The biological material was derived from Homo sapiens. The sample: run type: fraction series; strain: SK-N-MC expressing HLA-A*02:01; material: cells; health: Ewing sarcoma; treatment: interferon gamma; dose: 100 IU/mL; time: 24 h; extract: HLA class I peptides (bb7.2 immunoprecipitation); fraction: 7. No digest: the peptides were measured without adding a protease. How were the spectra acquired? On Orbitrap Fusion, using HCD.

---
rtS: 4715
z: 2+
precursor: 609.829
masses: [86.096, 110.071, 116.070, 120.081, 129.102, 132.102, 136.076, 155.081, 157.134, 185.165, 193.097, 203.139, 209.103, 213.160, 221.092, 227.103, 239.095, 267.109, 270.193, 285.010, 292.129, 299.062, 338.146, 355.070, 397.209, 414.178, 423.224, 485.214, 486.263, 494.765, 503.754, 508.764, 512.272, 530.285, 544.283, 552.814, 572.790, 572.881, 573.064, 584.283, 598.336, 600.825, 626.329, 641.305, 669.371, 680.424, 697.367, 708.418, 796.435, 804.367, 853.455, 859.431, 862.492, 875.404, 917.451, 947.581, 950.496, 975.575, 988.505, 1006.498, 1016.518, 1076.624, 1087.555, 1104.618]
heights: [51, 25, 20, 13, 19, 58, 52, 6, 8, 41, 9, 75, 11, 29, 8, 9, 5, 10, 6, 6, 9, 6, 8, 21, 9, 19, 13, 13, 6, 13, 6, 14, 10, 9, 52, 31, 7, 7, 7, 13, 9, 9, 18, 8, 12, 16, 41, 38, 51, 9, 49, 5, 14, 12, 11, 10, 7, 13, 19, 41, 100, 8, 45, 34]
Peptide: VLFEHAVGYAL
Estimated confidence: confident, 99%
Modifications: none; Calculated monoisotopic mass: 1217.6445 Da; Bond coverage: 8 of 10; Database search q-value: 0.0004; Species: Homo sapiens; Precursor neutral mass: 1217.643 Da
Fragment assignments: immonium L/I 86.096 | immonium H 110.071 | immonium F 120.081 | y(1) 132.102 | immonium Y 136.076 | a(2) 185.165 | internal-GY-28 193.097 | y(2) 203.139 | internal-HA 209.103 | b(2) 213.160 | internal-GY 221.092 | internal-EH 267.109 | internal-GYA 292.129 | internal-EHA 338.146 | internal-FEH 414.178 | y(4) 423.224 | internal-FEHA 485.214 | y(9)^2 503.754 | b(9)^2 508.764 | b(10)^2 544.283 | a(5) 598.336 | precursor-18^2 600.825 | b(5) 626.329 | a(6) 669.371 | b(6) 697.367 | b(7) 796.435 | b(8) 853.455 | y(8) 859.431 | y(9) 1006.498 | b(9) 1016.518 | b(10) 1087.555